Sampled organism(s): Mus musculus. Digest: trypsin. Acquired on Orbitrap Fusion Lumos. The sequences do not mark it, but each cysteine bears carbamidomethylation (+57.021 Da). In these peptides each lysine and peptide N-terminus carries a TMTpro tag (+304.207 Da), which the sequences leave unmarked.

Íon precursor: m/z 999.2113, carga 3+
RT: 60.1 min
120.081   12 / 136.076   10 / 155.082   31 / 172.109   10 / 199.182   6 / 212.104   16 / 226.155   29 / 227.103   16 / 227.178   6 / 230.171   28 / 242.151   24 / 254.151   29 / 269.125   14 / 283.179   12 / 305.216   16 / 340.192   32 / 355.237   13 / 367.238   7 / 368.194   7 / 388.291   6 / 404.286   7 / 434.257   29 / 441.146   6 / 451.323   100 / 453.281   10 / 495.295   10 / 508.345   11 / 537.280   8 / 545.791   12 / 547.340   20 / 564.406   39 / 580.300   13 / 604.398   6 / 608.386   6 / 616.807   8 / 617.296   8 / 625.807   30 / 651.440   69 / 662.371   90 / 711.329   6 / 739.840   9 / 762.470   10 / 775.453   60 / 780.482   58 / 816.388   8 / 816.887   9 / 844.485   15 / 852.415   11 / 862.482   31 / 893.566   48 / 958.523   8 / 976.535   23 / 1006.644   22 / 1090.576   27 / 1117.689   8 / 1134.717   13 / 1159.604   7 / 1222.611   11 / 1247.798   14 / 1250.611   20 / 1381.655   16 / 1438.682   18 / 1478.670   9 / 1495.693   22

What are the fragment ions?
y1 +K at 451.323, y2 +L at 564.406, y3 +S at 651.440, y4 +E at 780.482, y5 +L at 893.566, y6 +L at 1006.644, y7 +Q at 1134.717, y8 +L at 1247.798, b1 +E at 434.257, b2 +L at 547.340, b3 +D at 662.371, b4 +L at 775.453, b5 +S at 862.482, b6 +N at 976.535, b7 +N at 1090.576, b8 +C at 1250.611, b9 +M at 1381.655, b10 +G at 1438.682, b11 +G at 1495.693, y4-H2O at 762.470, y7-NH3 at 1117.689, b5-H2O at 844.485, b6-H2O at 958.523, b11-NH3 at 1478.670, a8 at 1222.611, int(GP) at 155.082, int(LL-CO) at 199.182, int(GGP) at 212.104, int(LL) at 227.178, int(LQ) at 242.151, int(PGV) at 254.151, int(GGPG) at 269.125, int(LQL) at 355.237, int(PGVL) at 367.238, int(PGVLQ) at 495.295, cleaved tag at 305.216

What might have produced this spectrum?
ELDLSNNCMGGPGVLQLLESLK
How sure: 0.99